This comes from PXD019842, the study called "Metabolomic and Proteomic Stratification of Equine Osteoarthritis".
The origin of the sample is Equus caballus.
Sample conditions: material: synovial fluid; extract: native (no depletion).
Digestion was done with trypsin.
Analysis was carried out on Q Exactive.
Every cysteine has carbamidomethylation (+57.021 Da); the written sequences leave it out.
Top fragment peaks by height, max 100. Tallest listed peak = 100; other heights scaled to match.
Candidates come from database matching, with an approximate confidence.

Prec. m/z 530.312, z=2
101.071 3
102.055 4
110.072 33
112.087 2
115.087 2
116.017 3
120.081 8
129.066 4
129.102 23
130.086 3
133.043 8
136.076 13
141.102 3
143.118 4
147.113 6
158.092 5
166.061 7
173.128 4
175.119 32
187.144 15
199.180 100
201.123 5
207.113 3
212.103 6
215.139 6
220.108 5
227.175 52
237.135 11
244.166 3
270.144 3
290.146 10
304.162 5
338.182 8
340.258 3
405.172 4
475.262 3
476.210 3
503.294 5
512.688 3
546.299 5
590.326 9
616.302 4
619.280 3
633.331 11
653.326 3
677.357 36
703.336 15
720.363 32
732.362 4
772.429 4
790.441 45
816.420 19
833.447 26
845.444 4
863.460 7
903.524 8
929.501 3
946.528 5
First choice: ILLSSAK[Carbamyl]ER - good
Elemental formula: C45H82N14O15
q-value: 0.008
Fragment assignments: 175.119: y1, 304.162: y2, 475.262: y3, 546.299: y4, 633.331: y5, 720.363: y6, 833.447: y7, 946.528: y8, 227.175: b2, 340.258: b3, 158.092: y1-NH3, 616.302: y5-NH3, 703.336: y6-NH3, 816.420: y7-NH3, 929.501: y8-NH3, 199.180: a2, 173.128: LS-CO internal, 201.123: LS internal, 102.055: immonium E, 112.087: immonium R-NH3